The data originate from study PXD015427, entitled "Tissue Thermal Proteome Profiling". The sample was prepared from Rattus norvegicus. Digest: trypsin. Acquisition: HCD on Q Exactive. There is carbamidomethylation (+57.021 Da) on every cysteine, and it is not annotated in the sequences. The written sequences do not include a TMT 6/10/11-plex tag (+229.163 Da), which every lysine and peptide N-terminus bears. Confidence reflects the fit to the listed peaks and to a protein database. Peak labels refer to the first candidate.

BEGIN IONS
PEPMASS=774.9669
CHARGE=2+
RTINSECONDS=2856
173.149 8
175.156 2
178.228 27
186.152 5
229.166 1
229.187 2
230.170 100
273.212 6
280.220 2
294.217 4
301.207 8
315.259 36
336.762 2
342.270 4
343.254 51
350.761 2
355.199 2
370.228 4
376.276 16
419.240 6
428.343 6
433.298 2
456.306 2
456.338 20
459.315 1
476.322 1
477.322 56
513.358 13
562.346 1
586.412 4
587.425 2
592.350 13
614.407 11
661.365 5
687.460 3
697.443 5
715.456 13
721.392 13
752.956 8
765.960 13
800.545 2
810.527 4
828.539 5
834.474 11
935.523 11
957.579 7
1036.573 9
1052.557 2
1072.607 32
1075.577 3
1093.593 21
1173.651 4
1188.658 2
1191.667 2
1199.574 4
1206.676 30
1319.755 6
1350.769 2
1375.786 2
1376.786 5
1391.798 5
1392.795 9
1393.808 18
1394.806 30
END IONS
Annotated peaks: {"y(1)": 376.276, "y(2)": 477.322, "y(3)": 592.350, "y(4)": 721.392, "y(5)": 834.474, "y(6)": 935.523, "y(7)": 1036.573, "y(8)": 1093.593, "y(9)": 1206.676, "b(1)": 343.254, "b(2)": 456.338, "b(3)": 513.358, "b(4)": 614.407, "b(5)": 715.456, "b(6)": 828.539, "b(7)": 957.579, "b(8)": 1072.607, "b(9)": 1173.651, "y(2)-H2O": 459.315, "y(8)-H2O": 1075.577, "y(9)-H2O": 1188.658, "b(5)-H2O": 697.443, "b(6)-H2O": 810.527, "a(1)": 315.259, "a(2)": 428.343, "a(4)": 586.412, "a(5)": 687.460, "a(6)": 800.545, "precursor-H2O^2+": 765.960, "intact tag": 230.170}
Peptide candidates:
  ILGTTLEDTK: 0.99
Modified residues: only the fixed ones; Calculated monoisotopic mass: 1547.9176 Da; Precursor error: +1.1 ppm; Intensity explained: 73%; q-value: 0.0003; Measured neutral mass: 1547.919 Da